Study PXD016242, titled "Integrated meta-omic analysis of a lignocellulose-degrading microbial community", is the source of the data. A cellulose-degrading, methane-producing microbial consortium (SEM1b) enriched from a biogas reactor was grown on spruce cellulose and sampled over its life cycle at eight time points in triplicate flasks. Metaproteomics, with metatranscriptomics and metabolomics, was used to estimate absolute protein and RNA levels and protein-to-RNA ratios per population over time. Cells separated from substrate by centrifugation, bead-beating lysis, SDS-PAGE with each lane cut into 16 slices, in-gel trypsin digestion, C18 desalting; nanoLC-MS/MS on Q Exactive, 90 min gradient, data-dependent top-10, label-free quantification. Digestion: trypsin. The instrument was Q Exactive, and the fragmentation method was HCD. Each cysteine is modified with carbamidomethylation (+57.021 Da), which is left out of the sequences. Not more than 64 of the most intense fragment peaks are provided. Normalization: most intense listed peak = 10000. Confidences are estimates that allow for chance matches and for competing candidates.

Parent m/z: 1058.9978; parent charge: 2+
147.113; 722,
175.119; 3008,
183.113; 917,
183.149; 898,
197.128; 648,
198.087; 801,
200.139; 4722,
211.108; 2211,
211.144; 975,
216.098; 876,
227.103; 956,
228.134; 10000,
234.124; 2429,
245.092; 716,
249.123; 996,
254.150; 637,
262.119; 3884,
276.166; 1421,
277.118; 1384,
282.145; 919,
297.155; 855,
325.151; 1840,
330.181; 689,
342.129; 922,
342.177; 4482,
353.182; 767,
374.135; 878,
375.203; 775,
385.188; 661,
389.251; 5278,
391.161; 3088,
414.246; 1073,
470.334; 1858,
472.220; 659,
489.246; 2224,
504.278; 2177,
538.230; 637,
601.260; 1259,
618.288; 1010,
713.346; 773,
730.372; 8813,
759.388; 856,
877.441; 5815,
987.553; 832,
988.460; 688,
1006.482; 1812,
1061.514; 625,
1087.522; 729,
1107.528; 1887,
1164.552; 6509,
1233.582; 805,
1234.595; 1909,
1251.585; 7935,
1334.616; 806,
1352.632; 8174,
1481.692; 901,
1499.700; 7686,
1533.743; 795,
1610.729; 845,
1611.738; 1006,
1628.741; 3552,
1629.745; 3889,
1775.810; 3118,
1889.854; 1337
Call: NLNFEFTSGTEFPEDLTR, confident
Intensity explained: 85%
From protein: Small GTP-binding protein (Cthe_0042, A3DBF4)
Location: 323-340
Species: Acetivibrio thermocellus
Measured neutral mass: 2115.981 Da
Fragment annotation:
147.113; 722 [?],
175.119; 3008 [y1],
183.113; 917 [?],
183.149; 898 [?],
197.128; 648 [?],
198.087; 801 [?],
200.139; 4722 [a2],
211.108; 2211 [b2-NH3],
211.144; 975 [?],
216.098; 876 [?],
227.103; 956 [PE internal],
228.134; 10000 [b2],
234.124; 2429 [NF-CO internal],
245.092; 716 [?],
249.123; 996 [FT internal],
254.150; 637 [?],
262.119; 3884 [NF internal],
276.166; 1421 [y2],
277.118; 1384 [FE internal],
282.145; 919 [?],
297.155; 855 [?],
325.151; 1840 [b3-NH3],
330.181; 689 [?],
342.129; 922 [PED internal],
342.177; 4482 [b3],
353.182; 767 [?],
374.135; 878 [?],
375.203; 775 [LNF internal],
385.188; 661 [?],
389.251; 5278 [y3],
391.161; 3088 [NFE internal],
414.246; 1073 [?],
470.334; 1858 [?],
472.220; 659 [b4-NH3],
489.246; 2224 [b4],
504.278; 2177 [y4],
538.230; 637 [NFEF internal],
601.260; 1259 [b5-NH3],
618.288; 1010 [b5],
713.346; 773 [y6-NH3],
730.372; 8813 [y6],
759.388; 856 [?],
877.441; 5815 [y7],
987.553; 832 [?],
988.460; 688 [?],
1006.482; 1812 [y8],
1061.514; 625 [?],
1087.522; 729 [?],
1107.528; 1887 [y9],
1164.552; 6509 [y10],
1233.582; 805 [y11-H2O],
1234.595; 1909 [?],
1251.585; 7935 [y11],
1334.616; 806 [y12-H2O],
1352.632; 8174 [y12],
1481.692; 901 [y13-H2O],
1499.700; 7686 [y13],
1533.743; 795 [?],
1610.729; 845 [y14-H2O],
1611.738; 1006 [y14-H2O isotope],
1628.741; 3552 [y14],
1629.745; 3889 [y14 isotope],
1775.810; 3118 [y15],
1889.854; 1337 [y16]